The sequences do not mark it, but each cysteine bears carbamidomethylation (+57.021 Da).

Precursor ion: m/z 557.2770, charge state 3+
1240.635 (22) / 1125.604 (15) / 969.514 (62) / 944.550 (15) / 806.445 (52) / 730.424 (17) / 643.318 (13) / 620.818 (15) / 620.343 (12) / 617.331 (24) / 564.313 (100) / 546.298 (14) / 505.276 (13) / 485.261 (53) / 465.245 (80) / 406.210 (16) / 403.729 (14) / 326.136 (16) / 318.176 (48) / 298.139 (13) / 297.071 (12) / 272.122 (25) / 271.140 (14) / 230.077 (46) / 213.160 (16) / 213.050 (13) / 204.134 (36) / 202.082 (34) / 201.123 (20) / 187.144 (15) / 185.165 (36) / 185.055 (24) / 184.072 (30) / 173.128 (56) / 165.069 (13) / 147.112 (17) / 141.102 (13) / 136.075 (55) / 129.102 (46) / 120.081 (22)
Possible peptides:
1. NDTVDGVYK[+114.0429]VFNGK (99%)
Calculated monoisotopic mass: 1668.8107 Da | Mass error: -0.9 ppm | Share of listed intensity explained: 74% | Backbone bonds with an ion: 10 of 13 | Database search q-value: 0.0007 | Source protein: Platelet glycoprotein 4 (Cd36, Q08857) | Protein positions: 205-218 | Neutral mass: 1668.809 Da | Order taken from the database: N1-D2, T3-V4, G6-V7
Ions assigned:
imm(F): 120.081
y1-H2O: 129.102
imm(Y): 136.075
y1: 147.112
int(TV-CO): 173.128
int(TV): 201.123
a2: 202.082
y2: 204.134
b2-NH3: 213.050
b2: 230.077
int(VDG): 272.122
y3: 318.176
y6++: 403.729
int(YK[+114.0429]): 406.210
y4: 465.245
y7++: 485.261
int(VYK[+114.0429]): 505.276
y5: 564.313
y10++: 620.818
y6: 806.445
y7: 969.514
y9: 1125.604
y10: 1240.635

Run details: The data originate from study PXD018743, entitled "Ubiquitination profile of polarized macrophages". Sampled organism(s): Mus musculus. Experimental condition: material: macrophages; treatment: interleukin-4; extract: K-ε-GG ubiquitin remnant peptide enrichment. Protein cleavage by trypsin. Fragmentation: HCD; instrument: Q Exactive.